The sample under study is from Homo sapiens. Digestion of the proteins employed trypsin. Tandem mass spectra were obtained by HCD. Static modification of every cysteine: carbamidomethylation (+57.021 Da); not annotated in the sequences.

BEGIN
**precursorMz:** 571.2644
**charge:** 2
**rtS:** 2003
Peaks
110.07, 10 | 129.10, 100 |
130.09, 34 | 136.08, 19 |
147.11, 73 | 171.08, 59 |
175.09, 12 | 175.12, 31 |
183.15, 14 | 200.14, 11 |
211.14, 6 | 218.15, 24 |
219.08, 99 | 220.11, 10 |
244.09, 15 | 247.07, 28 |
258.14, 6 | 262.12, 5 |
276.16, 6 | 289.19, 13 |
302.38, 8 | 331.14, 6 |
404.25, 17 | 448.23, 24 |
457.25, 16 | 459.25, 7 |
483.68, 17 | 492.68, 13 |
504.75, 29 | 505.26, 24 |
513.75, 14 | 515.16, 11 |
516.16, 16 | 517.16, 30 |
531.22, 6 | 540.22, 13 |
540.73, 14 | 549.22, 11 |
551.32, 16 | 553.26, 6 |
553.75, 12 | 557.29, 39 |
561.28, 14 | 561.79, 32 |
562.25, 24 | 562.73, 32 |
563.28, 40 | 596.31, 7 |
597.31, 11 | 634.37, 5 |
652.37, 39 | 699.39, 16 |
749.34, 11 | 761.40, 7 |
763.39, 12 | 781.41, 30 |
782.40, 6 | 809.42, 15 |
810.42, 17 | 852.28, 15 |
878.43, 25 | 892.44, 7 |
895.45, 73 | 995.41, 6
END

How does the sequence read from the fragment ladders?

For precursor m/z 571.2644 and charge 2+: neutral mass 1140.514 Da.

With water plus a proton (19.018) as the starting point, the y ladder from the C-terminus reads:
y1 147.11: +128.09 = K
y2 276.16: +129.05 = E
y3 404.25: +128.09 = K
y4 551.32: +147.07 = F
y5 652.37: +101.05 = T
y6 781.41: +129.04 = E
y7 895.45: +114.04 = N
Last y ion to MH+: 246.07 = a gap that may be D + M (this step gives no order)

b ladder, read from the N-terminal end, beginning with a proton (1.007):
b2 247.07: +246.06 = a gap that may be D + M (this step gives no order)
b? 995.41: +748.34 = an open gap
Final b -> MH+ less water: 128.10 = K

Result: [246.06]NETFKEK, incomplete where a mass is shown.

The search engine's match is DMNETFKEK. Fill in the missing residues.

246.06 = DM (calculated 246.067)
The peptide's calculated mass is 1140.512 Da.

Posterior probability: 99%
Fragment annotation:
147.11 y1
276.16 y2
404.25 y3
551.32 y4
652.37 y5
781.41 y6
895.45 y7
448.23 y7^2+
513.75 y8^2+
247.07 b2
995.41 b8
129.10 y1-H2O
130.09 y1-NH3
258.14 y2-H2O
763.39 y6-H2O
878.43 y7-NH3
504.75 y8-H2O^2+
219.08 a2
562.25 p-H2O^2+
244.09 int. NE